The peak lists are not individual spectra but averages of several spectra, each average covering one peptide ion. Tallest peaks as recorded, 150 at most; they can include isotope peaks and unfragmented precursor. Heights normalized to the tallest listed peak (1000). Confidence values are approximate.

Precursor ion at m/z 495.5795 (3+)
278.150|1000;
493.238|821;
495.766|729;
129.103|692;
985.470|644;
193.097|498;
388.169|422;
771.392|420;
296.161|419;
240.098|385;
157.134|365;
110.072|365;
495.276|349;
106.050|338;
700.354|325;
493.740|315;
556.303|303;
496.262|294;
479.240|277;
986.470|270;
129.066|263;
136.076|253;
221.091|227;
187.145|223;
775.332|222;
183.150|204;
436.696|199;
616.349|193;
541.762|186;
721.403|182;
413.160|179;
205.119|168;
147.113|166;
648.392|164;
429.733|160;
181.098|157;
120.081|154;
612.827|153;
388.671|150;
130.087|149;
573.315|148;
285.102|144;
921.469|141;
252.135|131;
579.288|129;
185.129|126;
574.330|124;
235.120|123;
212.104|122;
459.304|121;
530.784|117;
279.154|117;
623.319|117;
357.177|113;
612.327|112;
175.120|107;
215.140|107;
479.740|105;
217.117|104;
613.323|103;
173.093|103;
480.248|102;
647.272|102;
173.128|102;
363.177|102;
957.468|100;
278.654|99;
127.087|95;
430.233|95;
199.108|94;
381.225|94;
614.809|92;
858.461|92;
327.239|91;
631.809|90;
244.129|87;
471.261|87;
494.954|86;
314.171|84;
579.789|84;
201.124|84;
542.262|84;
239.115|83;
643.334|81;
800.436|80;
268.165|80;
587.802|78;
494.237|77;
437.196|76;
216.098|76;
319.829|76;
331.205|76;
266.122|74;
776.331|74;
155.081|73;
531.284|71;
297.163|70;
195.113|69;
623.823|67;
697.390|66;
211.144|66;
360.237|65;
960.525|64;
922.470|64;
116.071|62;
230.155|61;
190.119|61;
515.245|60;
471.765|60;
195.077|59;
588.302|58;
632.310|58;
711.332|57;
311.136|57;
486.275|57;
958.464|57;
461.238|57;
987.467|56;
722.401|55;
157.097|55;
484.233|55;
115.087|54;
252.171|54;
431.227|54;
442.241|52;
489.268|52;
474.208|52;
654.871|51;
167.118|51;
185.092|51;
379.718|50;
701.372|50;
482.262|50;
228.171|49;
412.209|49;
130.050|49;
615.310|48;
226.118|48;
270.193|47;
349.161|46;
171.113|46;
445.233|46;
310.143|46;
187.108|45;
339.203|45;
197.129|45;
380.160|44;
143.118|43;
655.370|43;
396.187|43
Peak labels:
110.072 immonium H
120.081 immonium F
129.103 y_1-18
130.087 y_1-17
147.113 y_1
212.104 a_2
230.155 y_4^2
240.098 b_2
311.136 b_3
360.237 y_3
429.733 y_7^2
430.233 y_7^2 13C
459.304 y_4
530.784 y_9^2
531.284 y_9^2 13C
574.330 y_5
579.288 y_10-17^2
579.789 y_10-17^2 13C
587.802 y_10^2
588.302 y_10^2 13C
614.809 y_11-17^2
615.310 y_11-17^2 13C
623.319 y_11^2
623.823 y_11^2 13C
721.403 y_6
722.401 y_6 13C
858.461 y_7
First choice: Q[Gln->pyro-Glu]QANTTHFDVGRK
Certainty: near certain
Other candidates: none found
PTMs: cyclisation to pyroglutamate on Q1; Theoretical neutral mass: 1483.7168 Da; Explained intensity: 18%; Taxon: Escherichia coli; Order taken from the database: Q1-Q2, G11-R12

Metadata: Origin (species): Escherichia coli. Peptides were fragmented with HCD.